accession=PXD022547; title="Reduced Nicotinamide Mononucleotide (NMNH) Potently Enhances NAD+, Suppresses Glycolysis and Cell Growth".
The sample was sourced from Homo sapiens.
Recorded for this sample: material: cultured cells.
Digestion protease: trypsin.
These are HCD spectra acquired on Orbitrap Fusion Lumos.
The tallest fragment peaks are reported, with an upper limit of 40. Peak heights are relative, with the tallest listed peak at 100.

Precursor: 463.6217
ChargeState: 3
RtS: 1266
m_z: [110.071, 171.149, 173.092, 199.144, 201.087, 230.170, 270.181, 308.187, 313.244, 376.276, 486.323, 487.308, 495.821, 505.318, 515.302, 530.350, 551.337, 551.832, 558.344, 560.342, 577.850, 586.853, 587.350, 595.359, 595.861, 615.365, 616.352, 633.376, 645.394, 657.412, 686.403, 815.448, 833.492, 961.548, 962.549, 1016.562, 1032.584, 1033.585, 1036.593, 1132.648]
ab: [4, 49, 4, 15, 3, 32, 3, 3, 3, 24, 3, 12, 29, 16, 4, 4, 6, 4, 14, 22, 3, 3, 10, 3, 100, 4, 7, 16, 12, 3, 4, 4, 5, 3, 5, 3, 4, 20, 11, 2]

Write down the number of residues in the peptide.
Residues: 8.

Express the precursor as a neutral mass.
M = (m/z − 1.00728) × 3 = 1387.843 Da.

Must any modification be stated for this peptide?
Yes: a TMT 6/10/11-plex tag on K5 and a TMT 6/10/11-plex tag on K8.

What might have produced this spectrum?
#1 VVAEK(+229.16)QEK(+229.16) - very strong, 99%

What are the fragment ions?
171.149 is a2+, 173.092 is internal AE-CO, 199.144 is b2+, 201.087 is internal AE, 230.170 is whole tag, 270.181 is b3+, 308.187 is y3-H2O++, 376.276 is y1+, 486.323 is internal K(+229.16)Q, 487.308 is y2-H2O+, 495.821 is y4++, 505.318 is y2+, 551.337 is y5-H2O++, 551.832 is y5-NH3++, 558.344 is internal AEK(+229.16), 560.342 is y5++, 586.853 is y6-H2O++, 587.350 is y6-NH3++, 595.861 is y6++, 615.365 is y3-H2O+, 616.352 is y3-NH3+, 633.376 is y3+, 645.394 is y7++, 657.412 is internal VAEK(+229.16), 686.403 is internal AEK(+229.16)Q

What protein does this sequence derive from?
Putative RNA-binding protein Luc7-like 2 (LUC7L2, Q9Y383), residues 231 to 238.

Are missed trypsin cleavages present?
missed=1; after K5.

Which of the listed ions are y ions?
y1, y2, y3, y4, y5, y6 and y7.

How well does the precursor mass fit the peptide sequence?
The mass error is -0.6 ppm, as the calculated m/z is 463.6220.